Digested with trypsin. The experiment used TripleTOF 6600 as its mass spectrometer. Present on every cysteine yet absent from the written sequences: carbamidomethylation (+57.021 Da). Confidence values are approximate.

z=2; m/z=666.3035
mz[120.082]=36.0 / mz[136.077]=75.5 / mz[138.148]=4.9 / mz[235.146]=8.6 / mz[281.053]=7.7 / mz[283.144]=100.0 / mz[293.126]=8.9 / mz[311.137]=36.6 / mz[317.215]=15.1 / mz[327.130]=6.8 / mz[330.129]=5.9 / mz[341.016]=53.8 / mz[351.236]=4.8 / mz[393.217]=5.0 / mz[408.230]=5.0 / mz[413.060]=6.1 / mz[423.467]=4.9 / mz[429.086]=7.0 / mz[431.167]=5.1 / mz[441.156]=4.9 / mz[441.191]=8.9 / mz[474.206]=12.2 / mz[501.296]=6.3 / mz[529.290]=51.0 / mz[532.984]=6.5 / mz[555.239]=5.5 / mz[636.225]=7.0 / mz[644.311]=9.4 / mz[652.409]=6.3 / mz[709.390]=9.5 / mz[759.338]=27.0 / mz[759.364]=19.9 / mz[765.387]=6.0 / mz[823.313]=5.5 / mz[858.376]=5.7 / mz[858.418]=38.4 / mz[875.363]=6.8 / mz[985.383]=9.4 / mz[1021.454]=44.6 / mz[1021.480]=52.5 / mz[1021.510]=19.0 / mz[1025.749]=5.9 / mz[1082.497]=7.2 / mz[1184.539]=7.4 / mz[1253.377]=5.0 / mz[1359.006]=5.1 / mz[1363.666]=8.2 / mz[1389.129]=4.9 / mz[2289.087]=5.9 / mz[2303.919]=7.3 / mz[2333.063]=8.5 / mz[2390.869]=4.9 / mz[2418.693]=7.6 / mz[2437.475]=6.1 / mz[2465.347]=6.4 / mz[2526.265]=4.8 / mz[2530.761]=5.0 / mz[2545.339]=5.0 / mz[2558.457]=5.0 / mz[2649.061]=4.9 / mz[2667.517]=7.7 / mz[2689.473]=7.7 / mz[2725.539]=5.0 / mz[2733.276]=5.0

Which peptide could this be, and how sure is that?
FYYVDDPDGLK
P(correct): 0.99

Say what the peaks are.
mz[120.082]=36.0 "immonium F" / mz[136.077]=75.5 "immonium Y" / mz[138.148]=4.9 "?" / mz[235.146]=8.6 "?" / mz[281.053]=7.7 "?" / mz[283.144]=100.0 "a2" / mz[293.126]=8.9 "b2-H2O" / mz[311.137]=36.6 "b2" / mz[317.215]=15.1 "y3" / mz[327.130]=6.8 "int YY" / mz[330.129]=5.9 "int VDD" / mz[341.016]=53.8 "?" / mz[351.236]=4.8 "?" / mz[393.217]=5.0 "?" / mz[408.230]=5.0 "?" / mz[413.060]=6.1 "?" / mz[423.467]=4.9 "?" / mz[429.086]=7.0 "?" / mz[431.167]=5.1 "?" / mz[441.156]=4.9 "?" / mz[441.191]=8.9 "?" / mz[474.206]=12.2 "b3" / mz[501.296]=6.3 "?" / mz[529.290]=51.0 "y5" / mz[532.984]=6.5 "?" / mz[555.239]=5.5 "?" / mz[636.225]=7.0 "?" / mz[644.311]=9.4 "y6" / mz[652.409]=6.3 "?" / mz[709.390]=9.5 "?" / mz[759.338]=27.0 "?" / mz[759.364]=19.9 "y7" / mz[765.387]=6.0 "?" / mz[823.313]=5.5 "?" / mz[858.376]=5.7 "?" / mz[858.418]=38.4 "y8" / mz[875.363]=6.8 "?" / mz[985.383]=9.4 "?" / mz[1021.454]=44.6 "?" / mz[1021.480]=52.5 "y9" / mz[1021.510]=19.0 "?" / mz[1025.749]=5.9 "?" / mz[1082.497]=7.2 "?" / mz[1184.539]=7.4 "y10" / mz[1253.377]=5.0 "?" / mz[1359.006]=5.1 "?" / mz[1363.666]=8.2 "?" / mz[1389.129]=4.9 "?" / mz[2289.087]=5.9 "?" / mz[2303.919]=7.3 "?" / mz[2333.063]=8.5 "?" / mz[2390.869]=4.9 "?" / mz[2418.693]=7.6 "?" / mz[2437.475]=6.1 "?" / mz[2465.347]=6.4 "?" / mz[2526.265]=4.8 "?" / mz[2530.761]=5.0 "?" / mz[2545.339]=5.0 "?" / mz[2558.457]=5.0 "?" / mz[2649.061]=4.9 "?" / mz[2667.517]=7.7 "?" / mz[2689.473]=7.7 "?" / mz[2725.539]=5.0 "?" / mz[2733.276]=5.0 "?"

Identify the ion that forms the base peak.
m/z 283.144, ion a2, the first 2 residues (FY), charge 1+, minus CO.

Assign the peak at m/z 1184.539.
The signal at m/z 1184.539 is annotated y10: the last 10 residues (YYVDDPDGLK), charge 1+.